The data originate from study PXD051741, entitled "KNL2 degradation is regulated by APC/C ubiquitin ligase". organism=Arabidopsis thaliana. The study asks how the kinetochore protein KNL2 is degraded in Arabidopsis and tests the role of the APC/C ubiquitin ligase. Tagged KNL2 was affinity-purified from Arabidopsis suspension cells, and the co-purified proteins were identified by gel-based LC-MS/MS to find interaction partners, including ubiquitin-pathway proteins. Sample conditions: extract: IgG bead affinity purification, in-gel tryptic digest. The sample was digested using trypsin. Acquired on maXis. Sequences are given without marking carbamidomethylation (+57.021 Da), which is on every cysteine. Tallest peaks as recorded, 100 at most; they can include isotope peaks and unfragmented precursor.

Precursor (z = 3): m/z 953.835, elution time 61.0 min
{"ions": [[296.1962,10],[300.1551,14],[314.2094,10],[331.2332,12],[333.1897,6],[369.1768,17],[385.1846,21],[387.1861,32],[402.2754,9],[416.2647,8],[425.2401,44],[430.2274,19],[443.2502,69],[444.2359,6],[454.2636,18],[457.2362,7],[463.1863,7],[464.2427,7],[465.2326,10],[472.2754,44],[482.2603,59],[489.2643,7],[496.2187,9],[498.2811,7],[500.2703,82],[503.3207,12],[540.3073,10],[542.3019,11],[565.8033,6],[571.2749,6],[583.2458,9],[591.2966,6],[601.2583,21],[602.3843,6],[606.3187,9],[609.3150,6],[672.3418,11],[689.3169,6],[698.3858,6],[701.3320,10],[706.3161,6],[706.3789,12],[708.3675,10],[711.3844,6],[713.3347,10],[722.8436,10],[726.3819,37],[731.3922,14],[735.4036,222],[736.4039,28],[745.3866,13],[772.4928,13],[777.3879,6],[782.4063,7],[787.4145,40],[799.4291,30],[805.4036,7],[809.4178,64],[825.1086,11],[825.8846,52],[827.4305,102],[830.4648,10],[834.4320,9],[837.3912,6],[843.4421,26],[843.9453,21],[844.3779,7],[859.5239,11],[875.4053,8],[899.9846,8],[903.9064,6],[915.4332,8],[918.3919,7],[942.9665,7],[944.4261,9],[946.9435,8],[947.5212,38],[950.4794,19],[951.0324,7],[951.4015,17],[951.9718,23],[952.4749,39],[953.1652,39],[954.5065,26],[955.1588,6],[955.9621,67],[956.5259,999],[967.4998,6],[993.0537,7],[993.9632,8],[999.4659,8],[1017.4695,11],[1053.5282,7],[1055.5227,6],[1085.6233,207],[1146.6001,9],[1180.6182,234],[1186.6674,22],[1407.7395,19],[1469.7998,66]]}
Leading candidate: ALN(deam)SLPYDSPGQAFVVFEKPAGVPAVGK - possible, 55%
Neutral mass: 2858.483 Da
Marked peaks:
| m/z | ion |
|---|---|
| 993.0537 | y20^2 |
| 1180.6182 | y23^2 +PYD |
| 300.1551 | b3 +ALN(deam) |
| 387.1861 | b4 +S |
| 500.2703 | b5 +L |
| 875.4053 | b8 +PYD |
| 454.2636 | y5-NH3 |
| 369.1768 | b4-H2O |
| 482.2603 | b5-H2O |
| 944.4261 | b9-H2O |
| 472.2754 | a5 |